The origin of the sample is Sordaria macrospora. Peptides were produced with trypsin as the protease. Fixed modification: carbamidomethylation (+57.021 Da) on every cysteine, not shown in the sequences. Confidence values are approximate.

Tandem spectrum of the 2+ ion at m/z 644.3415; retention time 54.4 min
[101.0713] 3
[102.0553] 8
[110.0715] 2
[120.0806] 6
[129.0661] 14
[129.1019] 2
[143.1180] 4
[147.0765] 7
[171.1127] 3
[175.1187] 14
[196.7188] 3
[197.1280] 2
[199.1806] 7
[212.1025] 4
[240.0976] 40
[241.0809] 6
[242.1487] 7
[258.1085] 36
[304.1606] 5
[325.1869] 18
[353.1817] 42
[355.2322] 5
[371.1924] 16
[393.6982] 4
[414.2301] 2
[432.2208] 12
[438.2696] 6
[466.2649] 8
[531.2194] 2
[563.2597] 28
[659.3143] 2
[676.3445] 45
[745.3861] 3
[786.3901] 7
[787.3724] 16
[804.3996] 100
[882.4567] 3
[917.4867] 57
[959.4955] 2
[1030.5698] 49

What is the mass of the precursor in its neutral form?
1286.668 Da, where the mass equals 2 times (m/z − 1.00728).

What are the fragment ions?
101.0713: immonium Q
102.0553: a1
175.1187: y1
240.0976: b2-H2O
241.0809: b2-NH3
242.1487: internal QL
258.1085: b2
304.1606: y2
353.1817: b3-H2O
355.2322: internal QLI
371.1924: b3
393.6982: y6-H2O++
432.2208: y3
466.2649: b4-H2O
563.2597: y4
659.3143: y5-NH3
676.3445: y5
786.3901: y6-H2O
787.3724: y6-NH3
804.3996: y6
917.4867: y7
1030.5698: y8

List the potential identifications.
EQLIQLMQER
Confidence in the match: confident, 99%

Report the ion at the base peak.
The identity of the m/z 804.3996 peak is y6: the last 6 residues (QLMQER), charge 1+.